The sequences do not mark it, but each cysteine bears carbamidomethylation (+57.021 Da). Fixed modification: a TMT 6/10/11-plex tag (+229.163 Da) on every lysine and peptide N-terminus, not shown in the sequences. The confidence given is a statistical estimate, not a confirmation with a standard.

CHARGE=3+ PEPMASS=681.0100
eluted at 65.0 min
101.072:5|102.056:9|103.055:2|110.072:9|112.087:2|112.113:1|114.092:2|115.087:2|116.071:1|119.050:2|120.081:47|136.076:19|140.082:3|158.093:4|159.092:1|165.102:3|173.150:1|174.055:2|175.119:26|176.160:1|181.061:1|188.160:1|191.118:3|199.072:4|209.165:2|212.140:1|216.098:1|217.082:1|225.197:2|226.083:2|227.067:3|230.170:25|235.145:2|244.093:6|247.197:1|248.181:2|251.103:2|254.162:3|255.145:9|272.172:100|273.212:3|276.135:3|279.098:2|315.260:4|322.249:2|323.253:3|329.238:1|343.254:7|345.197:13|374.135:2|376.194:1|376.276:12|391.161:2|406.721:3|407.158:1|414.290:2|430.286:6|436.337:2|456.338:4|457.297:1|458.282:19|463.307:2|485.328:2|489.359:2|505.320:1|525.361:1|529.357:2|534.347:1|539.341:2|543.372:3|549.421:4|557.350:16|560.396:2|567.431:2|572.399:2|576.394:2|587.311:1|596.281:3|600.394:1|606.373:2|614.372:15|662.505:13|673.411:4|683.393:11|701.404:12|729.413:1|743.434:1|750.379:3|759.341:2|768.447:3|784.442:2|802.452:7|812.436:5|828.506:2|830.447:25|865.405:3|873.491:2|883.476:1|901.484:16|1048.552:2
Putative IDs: {"DIVGSEAFQDYVTDPR": 0.99}
Mods: only the fixed ones
Chemical formula: C87[13C]4H138N21[15N]O31
Precursor mass error: +3.9 ppm
Bond coverage: 13 of 15
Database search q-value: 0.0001
Measured neutral mass: 2040.008 Da
Stretches of unproven order: V12-D14
Fragment assignments:
272.172  y_2+
120.081  F immonium
175.119  y_1+
830.447  b_6+
230.170  cleaved tag
136.076  Y immonium
458.282  b_2+
901.484  b_7+
557.350  b_3+
614.372  b_4+
345.197  b_1+
701.404  b_5+
683.393  b_5-H2O+
102.056  E immonium
255.145  y_2-NH3+
802.452  a_6+
430.286  a_2+
244.093  internal QD
101.072  Q immonium
812.436  b_6-H2O+
673.411  a_5+
199.072  internal SE-H2O
158.093  y_1-NH3+
254.162  y_2-H2O+
750.379  y_6+
276.135  internal FQ
865.405  y_7+
391.161  internal FQD
873.491  a_7+
529.357  a_3+
251.103  internal DY-CO
112.087  R-NH3 immonium
1048.552  b_8+
279.098  internal DY
539.341  b_3-H2O+
407.158  internal QDY
217.082  internal SE
587.311  y_5+
216.098  internal QD-CO
883.476  b_7-H2O+

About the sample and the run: The material is from Mus musculus. Experimental condition: material: skeletal muscle. Enzyme used for proteolysis: trypsin. The peptides were measured on Q Exactive HF.